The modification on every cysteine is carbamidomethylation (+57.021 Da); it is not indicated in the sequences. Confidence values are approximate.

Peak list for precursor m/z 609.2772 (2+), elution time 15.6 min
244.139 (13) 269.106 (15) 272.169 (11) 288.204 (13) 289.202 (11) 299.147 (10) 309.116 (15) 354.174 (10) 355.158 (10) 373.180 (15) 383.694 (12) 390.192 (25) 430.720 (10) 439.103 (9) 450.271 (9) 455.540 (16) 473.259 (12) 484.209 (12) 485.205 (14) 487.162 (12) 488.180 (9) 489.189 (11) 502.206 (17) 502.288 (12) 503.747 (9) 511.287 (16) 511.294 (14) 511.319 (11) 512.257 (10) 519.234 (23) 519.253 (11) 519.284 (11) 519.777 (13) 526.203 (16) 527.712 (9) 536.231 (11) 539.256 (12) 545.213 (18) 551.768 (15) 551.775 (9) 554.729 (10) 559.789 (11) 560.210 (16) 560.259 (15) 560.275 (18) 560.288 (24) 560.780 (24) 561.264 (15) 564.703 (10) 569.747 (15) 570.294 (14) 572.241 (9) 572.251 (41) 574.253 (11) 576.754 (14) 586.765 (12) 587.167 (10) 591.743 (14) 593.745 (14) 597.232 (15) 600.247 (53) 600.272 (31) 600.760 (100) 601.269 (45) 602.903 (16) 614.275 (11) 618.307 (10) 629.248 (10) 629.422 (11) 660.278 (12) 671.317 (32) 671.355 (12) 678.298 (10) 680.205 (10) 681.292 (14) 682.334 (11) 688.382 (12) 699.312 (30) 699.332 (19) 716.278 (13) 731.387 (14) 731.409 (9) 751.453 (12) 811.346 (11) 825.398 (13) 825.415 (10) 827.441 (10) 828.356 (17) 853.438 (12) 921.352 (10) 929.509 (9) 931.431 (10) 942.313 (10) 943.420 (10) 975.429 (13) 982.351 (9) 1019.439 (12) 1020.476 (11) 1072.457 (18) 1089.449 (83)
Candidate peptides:
1. KDY[+79.9663]IVENEK (confidence 99%)
PTMs: phosphorylation on Y3
Chemical formula: C50H81N12O21P
Share of listed intensity explained: 34%
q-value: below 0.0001
Protein: Lysine-specific demethylase 5B (KDM5B, Q9UGL1)
Organism: Homo sapiens
Stretches of unproven order: D2-Y3, N7-E8
Peak annotations: 390.192 [y3], 519.234 [y4], 618.307 [y5], 731.387 [y6], 1089.449 [y8], 487.162 [b3], 600.247 [b4], 699.312 [b5], 828.356 [b6], 536.231 [b8++], 502.206 [y4-NH3], 681.292 [b5-H2O], 527.712 [b8-NH3++], 572.251 [a4], 671.317 [a5], 560.288 [precursor-H3PO4++], 600.272 [precursor-H2O++], 600.760 [precursor-NH3++]

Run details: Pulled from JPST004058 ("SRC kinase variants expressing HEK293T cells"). The sample was sourced from Homo sapiens. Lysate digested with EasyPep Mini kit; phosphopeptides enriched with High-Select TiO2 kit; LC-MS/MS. Experimental condition: strain: HEK293T; material: cell lysate; extract: TiO2 phosphopeptide enrichment. Protein cleavage by trypsin.